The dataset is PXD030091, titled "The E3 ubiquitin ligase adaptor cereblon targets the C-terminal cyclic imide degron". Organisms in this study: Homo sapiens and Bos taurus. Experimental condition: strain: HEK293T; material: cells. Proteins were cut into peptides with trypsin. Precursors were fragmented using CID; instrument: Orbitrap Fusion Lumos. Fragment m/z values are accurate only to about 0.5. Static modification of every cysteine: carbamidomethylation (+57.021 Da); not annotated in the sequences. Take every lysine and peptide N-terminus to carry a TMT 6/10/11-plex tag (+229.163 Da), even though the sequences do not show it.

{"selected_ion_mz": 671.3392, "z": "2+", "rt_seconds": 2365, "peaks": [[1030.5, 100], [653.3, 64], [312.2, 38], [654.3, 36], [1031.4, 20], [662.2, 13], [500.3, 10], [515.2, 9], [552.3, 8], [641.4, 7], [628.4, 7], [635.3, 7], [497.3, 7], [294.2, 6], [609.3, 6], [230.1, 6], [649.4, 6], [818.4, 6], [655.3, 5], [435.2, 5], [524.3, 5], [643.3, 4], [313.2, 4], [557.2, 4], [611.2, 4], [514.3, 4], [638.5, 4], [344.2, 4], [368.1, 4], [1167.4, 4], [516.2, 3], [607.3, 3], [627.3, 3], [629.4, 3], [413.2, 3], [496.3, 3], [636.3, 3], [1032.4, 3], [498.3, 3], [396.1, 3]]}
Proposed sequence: GQSQTSPDHR
Certainty: fairly high
Elemental formula: C51[13C]4H89N18[15N]O20; Calculated monoisotopic mass: 1340.6636 Da; Mass error: +0.2 ppm; Cleavages seen: 4 of 9; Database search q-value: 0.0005; Residues the ladder does not order: G1-T5, P7-D8
Matched peaks: 1030.5 = b(8), 312.2 = y(2), 1031.4 = b(8) 13C, 662.2 = p-H2O++, 294.2 = y(2)-H2O, 818.4 = b(6), 524.3 = y(4), 611.2 = y(5), 1167.4 = b(9)